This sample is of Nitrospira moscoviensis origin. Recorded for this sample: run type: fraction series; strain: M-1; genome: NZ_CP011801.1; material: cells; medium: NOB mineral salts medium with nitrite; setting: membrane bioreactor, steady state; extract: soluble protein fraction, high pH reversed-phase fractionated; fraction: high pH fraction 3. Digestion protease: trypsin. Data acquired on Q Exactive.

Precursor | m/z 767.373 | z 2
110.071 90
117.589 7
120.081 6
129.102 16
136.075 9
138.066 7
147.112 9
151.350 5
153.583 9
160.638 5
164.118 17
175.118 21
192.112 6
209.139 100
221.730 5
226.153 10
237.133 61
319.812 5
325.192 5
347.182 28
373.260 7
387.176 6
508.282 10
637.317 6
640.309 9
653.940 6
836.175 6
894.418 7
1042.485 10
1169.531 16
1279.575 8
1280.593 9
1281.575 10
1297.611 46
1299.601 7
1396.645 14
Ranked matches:
- HVQQFQEEGYLR	good, 90%
Mods: none
Matched intensity: 71%
Neutral mass: 1532.731 Da
Peaks accounted for:
110.071  immonium H
120.081  immonium F
136.075  immonium Y
175.118  y1
209.139  a2
237.133  b2
347.182  b3-H2O
508.282  y4
637.317  y5
640.309  b5
894.418  y7
1169.531  y9
1279.575  y10-H2O
1280.593  y10-NH3
1297.611  y10